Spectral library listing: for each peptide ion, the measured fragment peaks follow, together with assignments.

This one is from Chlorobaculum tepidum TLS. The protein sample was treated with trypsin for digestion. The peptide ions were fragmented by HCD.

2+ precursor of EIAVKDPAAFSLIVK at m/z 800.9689
185.129	12	internal-IA
185.165	15	internal-IV-CO
187.143	11	?
197.128	28	?
199.108	20	?
201.123	14	internal-SL
213.087	13	internal-DP
213.160	13	internal-IV
215.139	100	a2
217.133	11	?
225.123	23	b2-H2O
226.118	12	?
227.102	22	?
228.170	27	y2-H2O
230.149	13	?
240.134	17	internal-PAA
243.134	80	b2
244.128	14	internal-KD
246.180	37	y2
248.160	27	?
253.093	69	?
263.102	20	?
268.165	13	?
284.124	29	internal-DPA
296.160	42	b3-H2O
314.171	90	b3
324.130	43	?
343.196	14	internal-VKD
355.161	38	internal-DPAA
359.192	12	?
367.233	14	?
381.152	20	?
387.204	17	internal-PAAF
395.228	11	b4-H2O
414.237	14	internal-AVKD
440.250	18	internal-VKDP
468.246	12	?
474.235	11	internal-PAAFS
480.219	12	?
530.804	37	y10^2+
556.292	11	b11-H2O^2+
562.803	17	?
569.307	18	?
571.248	11	?
587.319	25	internal-PAAFSL
597.289	11	?
618.346	20	?
638.352	17	b6-H2O
652.269	34	?
656.358	15	b6
684.335	13	?
706.449	12	y6
815.332	27	?
815.426	11	?
830.445	21	?
844.440	40	?
895.488	12	b9
943.524	12	?
945.576	98	y9
1060.600	46	y10
1112.576	20	?
1129.589	12	b11
1188.697	48	y11
1359.804	11	?
Confidence in the match: very high, 99%

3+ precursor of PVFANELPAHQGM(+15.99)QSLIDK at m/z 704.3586
186.087	19	?
187.071	10	?
187.144	14	?
197.128	100	b2
199.107	13	?
199.180	13	?
201.123	34	?
215.138	20	?
219.113	12	?
219.149	12	?
226.081	15	?
226.118	12	?
227.102	13	?
229.117	10	?
243.133	10	?
244.093	36	?
244.129	14	y2-H2O
249.159	11	?
262.139	62	y2
266.125	12	?
288.202	15	?
298.102	10	?
311.172	11	?
315.130	27	internal-ANE
333.156	14	internal-FAN
344.197	29	b3
350.135	17	?
357.176	11	internal-NEL
375.224	25	y3
415.234	15	b4
427.220	11	?
434.208	11	?
450.245	13	?
462.198	24	internal-FANE
530.262	17	b10-NH3^2+
554.791	15	y10-CH4SO^2+
575.340	10	y5
586.789	10	y10^2+
615.335	13	?
638.837	11	y12-CH4SO^2+
639.339	11	y12-CH4SO^2+ isotope
641.292	10	b6-NH3
670.837	21	y12^2+
721.398	18	?
834.482	18	?
843.458	25	y8-CH4SO
884.435	12	y16^2+
902.443	12	?
907.448	18	y8
943.553	20	?
944.558	43	?
954.490	14	?
957.971	12	y17^2+
966.441	16	?
971.515	13	y9-CH4SO
1001.809	10	?
1002.339	11	?
1015.535	12	?
1035.518	12	y9
1057.641	15	?
1080.532	10	?
1108.576	20	y10-CH4SO
1276.664	51	y12-CH4SO
1340.660	42	y12
Confidence in the match: very high, 99%